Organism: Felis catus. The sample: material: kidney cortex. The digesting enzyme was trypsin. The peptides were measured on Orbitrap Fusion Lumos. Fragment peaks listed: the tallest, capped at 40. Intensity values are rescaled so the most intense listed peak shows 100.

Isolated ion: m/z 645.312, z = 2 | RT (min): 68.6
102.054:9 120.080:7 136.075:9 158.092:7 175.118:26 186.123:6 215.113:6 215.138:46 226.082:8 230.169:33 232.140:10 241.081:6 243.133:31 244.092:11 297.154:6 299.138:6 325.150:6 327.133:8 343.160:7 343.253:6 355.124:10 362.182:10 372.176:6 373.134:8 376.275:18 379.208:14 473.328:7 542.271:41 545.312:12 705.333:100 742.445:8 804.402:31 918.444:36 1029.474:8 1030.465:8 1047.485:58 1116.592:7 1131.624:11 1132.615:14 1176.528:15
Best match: LEENVYYFGR
Match confidence: 99%
Modifications: none
Calculated monoisotopic mass: 1288.6088 Da
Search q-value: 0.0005
Source protein: Acyl-CoA dehydrogenase family member 9 (ACAD9, A0ABI7WV24)
Position in protein: 501-510
Protein's organism: Felis catus
Fragment annotation: 102.054 = imm(E); 120.080 = imm(F); 136.075 = imm(Y); 158.092 = y1-NH3+; 175.118 = y1+; 215.113 = y2-NH3+; 215.138 = a2+; 226.082 = int(EN-H2O); 232.140 = y2+; 243.133 = b2+; 244.092 = int(EN); 299.138 = int(YY-CO); 325.150 = int(ENV-H2O); 327.133 = int(YY); 343.160 = int(ENV); 355.124 = int(EEN-H2O); 362.182 = y3-NH3+; 372.176 = b3+; 373.134 = int(EEN); 379.208 = y3+; 542.271 = y4+; 705.333 = y5+; 804.402 = y6+; 918.444 = y7+; 1029.474 = y8-H2O+; 1030.465 = y8-NH3+; 1047.485 = y8+; 1176.528 = y9+